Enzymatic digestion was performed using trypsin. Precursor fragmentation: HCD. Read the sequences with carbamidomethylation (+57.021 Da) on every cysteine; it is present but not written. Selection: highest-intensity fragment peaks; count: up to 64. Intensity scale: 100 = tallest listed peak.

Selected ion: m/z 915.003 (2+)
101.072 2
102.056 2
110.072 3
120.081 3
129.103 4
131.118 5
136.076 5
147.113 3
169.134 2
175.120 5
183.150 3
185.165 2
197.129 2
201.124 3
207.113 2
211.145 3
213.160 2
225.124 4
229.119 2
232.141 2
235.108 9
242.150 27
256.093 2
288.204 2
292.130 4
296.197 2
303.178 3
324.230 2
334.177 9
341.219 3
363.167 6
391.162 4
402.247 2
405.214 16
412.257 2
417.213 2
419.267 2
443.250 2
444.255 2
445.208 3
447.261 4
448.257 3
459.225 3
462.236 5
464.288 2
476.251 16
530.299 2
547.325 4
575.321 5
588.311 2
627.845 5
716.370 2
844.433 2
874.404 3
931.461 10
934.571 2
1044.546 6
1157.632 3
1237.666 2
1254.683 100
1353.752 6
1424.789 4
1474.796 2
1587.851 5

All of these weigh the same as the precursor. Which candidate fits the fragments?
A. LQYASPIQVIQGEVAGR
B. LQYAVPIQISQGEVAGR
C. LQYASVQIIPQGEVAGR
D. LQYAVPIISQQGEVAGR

Which one? D, LQYAVPIISQQGEVAGR. Matches (b and y ions) = 12 for A, 17 for B, 12 for C and 19 for D.

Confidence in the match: near certain, 99%
Annotation:
  101.072 imm Q
  102.056 imm E
  136.076 imm Y
  169.134 VP-CO internal
  175.120 y1+
  183.150 PI-CO internal
  197.129 VP internal
  201.124 IS internal
  207.113 YA-CO internal
  211.145 PI internal
  225.124 b2-NH3+
  229.119 EV internal
  232.141 y2+
  235.108 YA internal
  242.150 b2+
  292.130 QY internal
  303.178 y3+
  324.230 PII internal
  334.177 YAV internal
  363.167 QYA internal
  402.247 y4+
  405.214 b3+
  448.257 a4+
  459.225 b4-NH3+
  462.236 QYAV internal
  476.251 b4+
  547.325 a5+
  575.321 b5+
  588.311 y6+
  627.845 y12++
  716.370 y7+
  844.433 y8+
  931.461 y9+
  1044.546 y10+
  1157.632 y11+
  1237.666 y12-NH3+
  1254.683 y12+
  1353.752 y13+
  1424.789 y14+
  1587.851 y15+